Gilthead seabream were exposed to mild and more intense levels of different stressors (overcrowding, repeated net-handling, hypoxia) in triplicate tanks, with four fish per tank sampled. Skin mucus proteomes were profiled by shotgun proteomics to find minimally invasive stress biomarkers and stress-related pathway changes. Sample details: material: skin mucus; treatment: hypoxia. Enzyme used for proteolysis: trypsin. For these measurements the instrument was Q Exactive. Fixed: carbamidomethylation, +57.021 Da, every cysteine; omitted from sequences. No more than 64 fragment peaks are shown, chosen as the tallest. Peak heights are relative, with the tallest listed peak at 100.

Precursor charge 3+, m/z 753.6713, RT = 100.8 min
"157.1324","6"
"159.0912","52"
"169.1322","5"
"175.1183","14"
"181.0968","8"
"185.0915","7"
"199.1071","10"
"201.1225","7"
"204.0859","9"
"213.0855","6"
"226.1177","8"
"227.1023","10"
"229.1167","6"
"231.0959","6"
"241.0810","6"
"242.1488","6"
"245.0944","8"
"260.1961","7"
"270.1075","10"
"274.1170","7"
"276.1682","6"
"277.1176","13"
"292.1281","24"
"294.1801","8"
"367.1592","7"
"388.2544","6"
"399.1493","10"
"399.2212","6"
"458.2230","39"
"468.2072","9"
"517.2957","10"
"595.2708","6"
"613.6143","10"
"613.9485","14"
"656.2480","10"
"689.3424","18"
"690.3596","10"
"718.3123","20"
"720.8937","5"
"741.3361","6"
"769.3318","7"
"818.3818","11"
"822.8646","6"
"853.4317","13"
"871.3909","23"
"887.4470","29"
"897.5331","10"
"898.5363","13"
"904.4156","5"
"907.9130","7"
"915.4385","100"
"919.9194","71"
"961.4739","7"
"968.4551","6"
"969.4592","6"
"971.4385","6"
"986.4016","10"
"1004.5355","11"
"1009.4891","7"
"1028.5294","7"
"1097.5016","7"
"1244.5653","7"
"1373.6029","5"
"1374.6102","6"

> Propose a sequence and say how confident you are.
SGFEPPGDVEFEDYGQAMKR, high

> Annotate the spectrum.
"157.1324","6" unknown
"159.0912","52" unknown
"169.1322","5" unknown
"175.1183","14" y1
"181.0968","8" unknown
"185.0915","7" unknown
"199.1071","10" unknown
"201.1225","7" unknown
"204.0859","9" unknown
"213.0855","6" unknown
"226.1177","8" unknown
"227.1023","10" unknown
"229.1167","6" unknown
"231.0959","6" unknown
"241.0810","6" unknown
"242.1488","6" unknown
"245.0944","8" unknown
"260.1961","7" unknown
"270.1075","10" int(PGD)
"274.1170","7" b3-18
"276.1682","6" unknown
"277.1176","13" unknown
"292.1281","24" b3
"294.1801","8" unknown
"367.1592","7" int(PPGD)
"388.2544","6" unknown
"399.1493","10" unknown
"399.2212","6" unknown
"458.2230","39" unknown
"468.2072","9" unknown
"517.2957","10" unknown
"595.2708","6" int(PPGDVE)
"613.6143","10" unknown
"613.9485","14" unknown
"656.2480","10" unknown
"689.3424","18" unknown
"690.3596","10" y6
"718.3123","20" unknown
"720.8937","5" unknown
"741.3361","6" unknown
"769.3318","7" unknown
"818.3818","11" unknown
"822.8646","6" y14^2+
"853.4317","13" y7
"871.3909","23" y15^2+
"887.4470","29" unknown
"897.5331","10" unknown
"898.5363","13" unknown
"904.4156","5" unknown
"907.9130","7" unknown
"915.4385","100" unknown
"919.9194","71" y16^2+
"961.4739","7" unknown
"968.4551","6" y8
"969.4592","6" y8 isotope
"971.4385","6" unknown
"986.4016","10" unknown
"1004.5355","11" unknown
"1009.4891","7" unknown
"1028.5294","7" unknown
"1097.5016","7" y9
"1244.5653","7" y10
"1373.6029","5" y11
"1374.6102","6" y11 isotope

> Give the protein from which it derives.
Formin binding protein 1 (FNBP1, A0A671X6J2), residues 298 to 317.